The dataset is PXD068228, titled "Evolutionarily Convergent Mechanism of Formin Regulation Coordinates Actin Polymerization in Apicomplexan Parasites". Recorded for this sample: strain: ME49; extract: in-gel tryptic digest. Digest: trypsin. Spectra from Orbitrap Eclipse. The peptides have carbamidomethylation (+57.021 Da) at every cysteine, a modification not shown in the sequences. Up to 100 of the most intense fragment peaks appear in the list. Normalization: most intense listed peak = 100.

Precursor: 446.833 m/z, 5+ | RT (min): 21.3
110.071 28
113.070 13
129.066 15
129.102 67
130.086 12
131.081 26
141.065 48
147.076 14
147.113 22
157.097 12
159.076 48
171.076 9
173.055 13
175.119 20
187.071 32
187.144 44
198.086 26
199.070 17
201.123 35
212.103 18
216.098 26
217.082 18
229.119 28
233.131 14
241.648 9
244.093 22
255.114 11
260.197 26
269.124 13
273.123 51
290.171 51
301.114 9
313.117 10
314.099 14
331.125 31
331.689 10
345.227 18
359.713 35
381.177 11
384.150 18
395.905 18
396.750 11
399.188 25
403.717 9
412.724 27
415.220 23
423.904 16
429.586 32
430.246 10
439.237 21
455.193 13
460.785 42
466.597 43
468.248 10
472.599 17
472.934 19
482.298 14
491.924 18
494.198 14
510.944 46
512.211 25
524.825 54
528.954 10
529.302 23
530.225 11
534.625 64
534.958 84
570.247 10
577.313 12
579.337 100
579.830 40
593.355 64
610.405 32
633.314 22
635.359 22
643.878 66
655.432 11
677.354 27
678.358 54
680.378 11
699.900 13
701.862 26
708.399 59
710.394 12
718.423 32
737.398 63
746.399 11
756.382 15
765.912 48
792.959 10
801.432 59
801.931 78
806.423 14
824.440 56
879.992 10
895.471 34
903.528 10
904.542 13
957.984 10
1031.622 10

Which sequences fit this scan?
GTADGAGVADETHQGPRPPLRK
P(correct): 0.99
Lower-ranked matches: none

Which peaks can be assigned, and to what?
110.071 (Imm-H); 129.102 (y1-18); 130.086 (y1-17); 131.081 (a2); 141.065 (b2-18); 147.113 (y1); 159.076 (b2); 212.103 (b3-18); 244.093 (int ADG); 301.114 (int DGAG); 384.150 (b5-18); 395.905 (y10(3+)); 415.220 (y20(5+)); 429.586 (y11(3+)); 455.193 (b6-18); 472.599 (y12(3+)); 472.934 (y12(3+) 13C); 510.944 (y13(3+)); 512.211 (b7-18); 524.825 (y9(2+)); 530.225 (b7); 534.625 (y14(3+)); 534.958 (y14(3+) 13C); 593.355 (y10(2+)); 610.405 (y5); 635.359 (y11-17(2+)); 643.878 (y11(2+)); 708.399 (y12(2+)); 765.912 (y13(2+)); 801.432 (y14(2+)); 801.931 (y14(2+) 13C); 1031.622 (y9-17)
Probable co-eluting peptide: TNDLASGTPHVAR/3 at m/z 446.90, with 175.119 (y1); 216.098 (b2); 331.125 (b3); 345.227 (y3); 579.337 (y5); 824.440 (y8); 895.471 (y9)